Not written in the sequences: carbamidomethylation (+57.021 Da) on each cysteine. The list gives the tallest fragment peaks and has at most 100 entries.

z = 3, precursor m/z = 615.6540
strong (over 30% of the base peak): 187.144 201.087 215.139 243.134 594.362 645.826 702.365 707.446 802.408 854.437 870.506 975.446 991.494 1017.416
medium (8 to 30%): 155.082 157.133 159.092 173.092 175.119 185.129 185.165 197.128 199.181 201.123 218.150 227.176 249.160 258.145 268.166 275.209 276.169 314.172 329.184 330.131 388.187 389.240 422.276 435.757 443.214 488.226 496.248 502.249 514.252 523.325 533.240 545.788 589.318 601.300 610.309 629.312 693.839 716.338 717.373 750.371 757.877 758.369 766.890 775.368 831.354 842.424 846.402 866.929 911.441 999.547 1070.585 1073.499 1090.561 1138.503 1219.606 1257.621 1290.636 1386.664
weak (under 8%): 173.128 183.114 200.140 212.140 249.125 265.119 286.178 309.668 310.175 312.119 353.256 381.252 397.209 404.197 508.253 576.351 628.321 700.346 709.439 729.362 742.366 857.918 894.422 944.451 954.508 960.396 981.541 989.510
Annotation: 275.209 is y2; 422.276 is y3; 523.325 is y4; 594.362 is y5; 707.446 is y6; 870.506 is y7; 435.757 is y7(2+); 999.547 is y8; 1070.585 is y9; 404.197 is b3; 533.240 is b4; 775.368 is b6; 388.187 is b6(2+); 846.402 is b7; 975.446 is b8; 488.226 is b8(2+); 1138.503 is b9; 576.351 is y5-H2O; 981.541 is y8-H2O; 212.140 is b2-CH4SO; 628.321 is b5-H2O; 268.166 is int(LAT-H2O); 286.178 is int(LAT); 312.119 is int(EAE-H2O); 314.172 is int(LEA); 330.131 is int(EAE); 443.214 is int(ELEA)
Top hit: M[Oxidation]KQELEAEYLATFKK
Est. probability: 99%
Other possibilities: none
Bonds covered: 10 of 14; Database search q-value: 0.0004

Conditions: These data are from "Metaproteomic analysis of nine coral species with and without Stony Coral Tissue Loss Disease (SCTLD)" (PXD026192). Sample details: organism: Meandrina meandrites; material: coral nubbin (tissue with skeleton). The enzyme used for digestion was trypsin. Instrument | Orbitrap Fusion Lumos.